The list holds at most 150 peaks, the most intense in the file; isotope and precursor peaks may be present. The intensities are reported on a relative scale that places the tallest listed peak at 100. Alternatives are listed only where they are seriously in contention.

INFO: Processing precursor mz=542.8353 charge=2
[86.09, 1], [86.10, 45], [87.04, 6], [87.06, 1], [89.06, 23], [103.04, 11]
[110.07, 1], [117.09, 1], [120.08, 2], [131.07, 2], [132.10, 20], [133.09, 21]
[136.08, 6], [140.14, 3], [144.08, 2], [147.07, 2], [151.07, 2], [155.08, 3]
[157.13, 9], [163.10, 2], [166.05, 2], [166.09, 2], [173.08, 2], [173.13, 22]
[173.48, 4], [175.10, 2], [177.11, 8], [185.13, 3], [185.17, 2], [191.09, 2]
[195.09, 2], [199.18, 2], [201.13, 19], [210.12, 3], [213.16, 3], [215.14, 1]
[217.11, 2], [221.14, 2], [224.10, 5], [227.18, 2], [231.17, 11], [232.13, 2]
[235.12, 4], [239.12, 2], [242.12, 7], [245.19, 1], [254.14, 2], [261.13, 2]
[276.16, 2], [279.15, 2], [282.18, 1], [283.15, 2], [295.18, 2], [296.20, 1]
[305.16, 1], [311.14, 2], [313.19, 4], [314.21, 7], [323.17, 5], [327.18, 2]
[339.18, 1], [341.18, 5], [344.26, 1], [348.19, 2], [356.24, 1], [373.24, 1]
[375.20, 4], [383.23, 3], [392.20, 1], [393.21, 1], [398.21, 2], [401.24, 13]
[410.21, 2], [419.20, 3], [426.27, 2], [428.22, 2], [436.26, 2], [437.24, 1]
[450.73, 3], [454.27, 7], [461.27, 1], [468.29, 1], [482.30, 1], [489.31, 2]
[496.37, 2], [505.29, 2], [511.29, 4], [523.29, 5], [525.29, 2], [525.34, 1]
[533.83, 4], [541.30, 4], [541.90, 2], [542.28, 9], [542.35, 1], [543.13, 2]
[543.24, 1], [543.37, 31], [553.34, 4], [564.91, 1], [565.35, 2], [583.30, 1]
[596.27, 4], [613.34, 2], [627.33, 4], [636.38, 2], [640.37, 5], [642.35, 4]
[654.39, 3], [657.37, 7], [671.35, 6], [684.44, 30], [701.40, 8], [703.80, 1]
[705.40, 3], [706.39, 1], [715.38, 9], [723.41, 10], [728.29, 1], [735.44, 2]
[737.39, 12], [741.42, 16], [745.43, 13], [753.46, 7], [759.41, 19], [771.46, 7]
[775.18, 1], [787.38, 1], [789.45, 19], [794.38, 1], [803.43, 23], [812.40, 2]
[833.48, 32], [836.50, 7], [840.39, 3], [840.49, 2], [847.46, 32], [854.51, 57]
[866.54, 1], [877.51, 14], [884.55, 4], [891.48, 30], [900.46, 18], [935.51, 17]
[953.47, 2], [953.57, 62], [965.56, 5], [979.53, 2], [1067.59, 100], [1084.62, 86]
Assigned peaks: b(10) at 953.57; b(9) at 854.51; immonium L/I at 86.10; y(7) at 684.44; a(2) at 173.13; y(1) at 132.10; b(2) at 201.13; b(8) at 741.42; b(4) at 401.24; y(2) at 231.17; b(8)-H2O at 723.41; b(9)-H2O at 836.50; y(8) at 771.46; internal-SPG at 242.12; internal-PGSVL at 454.27; b(3) at 314.21; y(8)-H2O at 753.46; internal-PGSV at 341.18; internal-SPG-H2O at 224.10; internal-PGSVLV at 553.34; precursor-H2O++ at 533.83; b(7) at 642.35; y(9) at 884.55; y(2)-H2O at 213.16; b(4)-H2O at 383.23; y(9)-H2O at 866.54; b(3)-H2O at 296.20; a(4) at 373.24; y(3) at 344.26
Rank 1: SLLSPGSVLVL (99%)
PTMs: none | Formula: C50H89N11O15 | Precursor error: +1.9 ppm | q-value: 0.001 | Protein: Sepiapterin reductase (SPR, P35270) | Location: 29-39 | Measured neutral mass: 1083.656 Da | Residues the ladder does not order: S1-L2, P5-S7

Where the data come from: Species of origin: Homo sapiens. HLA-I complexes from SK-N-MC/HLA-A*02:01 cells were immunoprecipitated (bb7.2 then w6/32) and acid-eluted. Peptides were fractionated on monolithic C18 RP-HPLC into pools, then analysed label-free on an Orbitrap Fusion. Measurement was carried out with no protease digestion. Instrument = Orbitrap Fusion.